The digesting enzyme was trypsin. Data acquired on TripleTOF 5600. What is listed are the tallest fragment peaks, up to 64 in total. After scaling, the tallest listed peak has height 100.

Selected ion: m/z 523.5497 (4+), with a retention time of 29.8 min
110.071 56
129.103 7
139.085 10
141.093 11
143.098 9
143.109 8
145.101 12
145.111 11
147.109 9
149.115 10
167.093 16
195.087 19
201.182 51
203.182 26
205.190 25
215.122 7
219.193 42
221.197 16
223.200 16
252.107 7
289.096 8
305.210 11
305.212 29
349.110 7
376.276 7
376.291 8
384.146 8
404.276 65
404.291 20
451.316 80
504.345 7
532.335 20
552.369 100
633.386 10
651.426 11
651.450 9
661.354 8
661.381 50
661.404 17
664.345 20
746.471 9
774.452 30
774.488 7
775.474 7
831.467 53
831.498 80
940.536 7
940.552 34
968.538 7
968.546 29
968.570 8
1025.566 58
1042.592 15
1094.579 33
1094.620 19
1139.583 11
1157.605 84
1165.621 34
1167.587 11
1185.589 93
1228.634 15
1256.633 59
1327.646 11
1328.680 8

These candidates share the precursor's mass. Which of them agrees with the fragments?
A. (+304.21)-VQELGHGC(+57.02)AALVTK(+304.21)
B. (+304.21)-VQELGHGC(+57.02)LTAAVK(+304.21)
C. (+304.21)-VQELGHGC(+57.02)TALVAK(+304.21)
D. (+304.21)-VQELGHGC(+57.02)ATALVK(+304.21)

(A)

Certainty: 99%
Fragment matches: 110.071 (immonium H), 167.093 (internal GH-CO), 195.087 (internal GH), 252.107 (internal GHG), 289.096 (internal GC(+57.02)A), 305.212 (intact tag), 376.291 (a1), 404.276 (b1), 451.316 (y1), 504.345 (a2), 532.335 (b2), 552.369 (y2), 633.386 (a3), 651.426 (y3), 661.381 (b3), 664.345 (b10++), 746.471 (a4), 774.452 (b4), 831.498 (b5), 940.552 (a6), 968.546 (b6), 1025.566 (b7), 1157.605 (a8), 1167.587 (b8-H2O), 1185.589 (b8), 1228.634 (a9), 1256.633 (b9)